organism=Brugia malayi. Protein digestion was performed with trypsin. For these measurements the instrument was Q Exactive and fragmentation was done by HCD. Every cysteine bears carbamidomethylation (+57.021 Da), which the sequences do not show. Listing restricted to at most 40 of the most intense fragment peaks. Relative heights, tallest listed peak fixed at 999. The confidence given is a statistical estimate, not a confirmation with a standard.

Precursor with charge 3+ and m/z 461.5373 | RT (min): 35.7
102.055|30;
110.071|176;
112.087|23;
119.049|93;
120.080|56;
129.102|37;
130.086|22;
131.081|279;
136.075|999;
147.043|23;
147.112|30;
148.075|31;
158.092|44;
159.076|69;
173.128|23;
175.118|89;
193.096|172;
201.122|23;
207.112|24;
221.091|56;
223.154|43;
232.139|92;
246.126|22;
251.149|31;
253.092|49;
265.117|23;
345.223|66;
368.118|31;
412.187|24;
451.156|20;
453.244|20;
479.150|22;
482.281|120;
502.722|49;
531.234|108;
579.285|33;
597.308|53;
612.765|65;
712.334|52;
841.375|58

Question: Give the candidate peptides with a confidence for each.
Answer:
1. SAYGYEDDHIGR: 99%

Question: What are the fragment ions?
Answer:
102.06 → Imm-E
110.07 → Imm-H
112.09 → Imm-R-NH3
131.08 → a2
136.08 → Imm-Y
158.09 → y1-NH3
159.08 → b2
175.12 → y1
193.10 → internal YG-CO
221.09 → internal YG
223.15 → internal HI-CO
232.14 → y2
251.15 → internal HI
253.09 → internal DH
345.22 → y3
368.12 → internal DDH
412.19 → y7-H2O^2
482.28 → y4
502.72 → y8^2
531.23 → y9^2
597.31 → y5
612.77 → y10^2
712.33 → y6
841.38 → y7